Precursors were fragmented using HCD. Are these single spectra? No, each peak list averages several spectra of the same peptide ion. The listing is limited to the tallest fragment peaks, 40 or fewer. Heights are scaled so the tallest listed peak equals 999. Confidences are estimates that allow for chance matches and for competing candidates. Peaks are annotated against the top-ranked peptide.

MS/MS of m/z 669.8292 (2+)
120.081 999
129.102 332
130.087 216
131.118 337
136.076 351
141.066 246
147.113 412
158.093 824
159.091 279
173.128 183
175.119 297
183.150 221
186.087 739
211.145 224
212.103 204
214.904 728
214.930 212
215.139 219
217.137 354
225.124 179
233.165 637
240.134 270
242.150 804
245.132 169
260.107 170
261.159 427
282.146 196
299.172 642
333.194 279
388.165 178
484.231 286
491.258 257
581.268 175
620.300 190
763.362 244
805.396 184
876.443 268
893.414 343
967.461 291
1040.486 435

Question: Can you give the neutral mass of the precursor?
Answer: 1337.644 Da. Working: subtract the proton mass 1.00728 from the m/z, then multiply by 2.

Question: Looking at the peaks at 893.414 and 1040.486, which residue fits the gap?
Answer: Gap: 147.072 | Match: phenylalanine (F) | Residue mass: 147.068

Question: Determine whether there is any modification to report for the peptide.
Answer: Yes, the following: carbamidomethylation on C5 and methylation on D7.

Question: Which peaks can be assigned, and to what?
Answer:
mz,ion
120.08,imm F
129.10,y1-H2O
130.09,y1-NH3
147.11,y1
158.09,a2
159.09,imm W
186.09,b2
233.17,internal LF-CO
261.16,internal LF
282.15,b3-NH3
299.17,b3
333.19,y2
491.26,y4
620.30,y5
893.41,y7
1040.49,y8

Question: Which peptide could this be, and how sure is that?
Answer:
1. NALFC[Carbamidomethyl]LD[Methyl]SAWK | 99%

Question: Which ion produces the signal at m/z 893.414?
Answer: The ion y7 gives the peak at m/z 893.414; it corresponds to the last 7 residues (CLDSAWK), charge 1+.

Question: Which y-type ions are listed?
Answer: y1, y2, y4, y5, y7 and y8.

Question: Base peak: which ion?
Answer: The ion imm F gives the peak at m/z 120.081; it corresponds to the immonium ion of phenylalanine.

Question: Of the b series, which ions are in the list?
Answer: b2 and b3.